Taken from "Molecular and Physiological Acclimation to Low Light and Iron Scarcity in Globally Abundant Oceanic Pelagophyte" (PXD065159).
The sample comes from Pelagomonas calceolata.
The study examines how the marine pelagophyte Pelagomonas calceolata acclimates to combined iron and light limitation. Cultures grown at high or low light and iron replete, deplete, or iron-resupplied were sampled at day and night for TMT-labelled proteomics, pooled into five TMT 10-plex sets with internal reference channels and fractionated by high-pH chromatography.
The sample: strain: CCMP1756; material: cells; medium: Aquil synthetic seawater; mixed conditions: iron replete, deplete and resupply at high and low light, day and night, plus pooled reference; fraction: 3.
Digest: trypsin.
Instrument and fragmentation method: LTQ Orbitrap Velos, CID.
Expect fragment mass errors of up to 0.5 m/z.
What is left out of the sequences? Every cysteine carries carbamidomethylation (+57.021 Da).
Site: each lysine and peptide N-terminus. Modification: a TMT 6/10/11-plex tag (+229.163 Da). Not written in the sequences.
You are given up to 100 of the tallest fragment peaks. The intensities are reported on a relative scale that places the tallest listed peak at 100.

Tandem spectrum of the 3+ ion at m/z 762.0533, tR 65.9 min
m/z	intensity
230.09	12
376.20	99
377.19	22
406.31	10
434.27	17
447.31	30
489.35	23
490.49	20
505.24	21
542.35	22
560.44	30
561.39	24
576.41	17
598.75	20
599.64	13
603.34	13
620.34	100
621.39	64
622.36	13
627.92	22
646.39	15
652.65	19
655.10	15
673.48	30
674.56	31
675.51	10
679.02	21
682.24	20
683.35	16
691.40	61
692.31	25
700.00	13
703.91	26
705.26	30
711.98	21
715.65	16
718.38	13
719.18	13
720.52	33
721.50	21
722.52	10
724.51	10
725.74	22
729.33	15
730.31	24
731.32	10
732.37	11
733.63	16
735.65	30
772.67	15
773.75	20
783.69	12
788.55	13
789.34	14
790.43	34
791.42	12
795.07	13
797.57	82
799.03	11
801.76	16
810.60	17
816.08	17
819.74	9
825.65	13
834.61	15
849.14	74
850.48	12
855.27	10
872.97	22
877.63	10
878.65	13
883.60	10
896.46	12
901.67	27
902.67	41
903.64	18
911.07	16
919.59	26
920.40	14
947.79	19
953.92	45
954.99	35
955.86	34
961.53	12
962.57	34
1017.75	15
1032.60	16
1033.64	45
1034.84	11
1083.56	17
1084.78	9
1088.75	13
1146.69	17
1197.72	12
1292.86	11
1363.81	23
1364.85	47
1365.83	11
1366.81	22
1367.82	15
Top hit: M(ox)EETSMELGQLVDEAK
Confidence in the match: 80%
Competing matches: MEETSM(ox)ELGQLVDEAK (15%)
Localization is not certain.
Observed mass: 2283.138 Da
Fragment assignments, taking the likeliest candidate:
* 376.20 = y1
* 447.31 = y2
* 576.41 = y3
* 598.75 = b8(2+)
* 691.40 = y4
* 692.31 = y4 iso1
* 788.55 = b12-H2O(2+)
* 790.43 = y5
* 791.42 = y5 iso1
* 797.57 = b12(2+)
* 825.65 = y13(2+)
* 919.59 = b14(2+)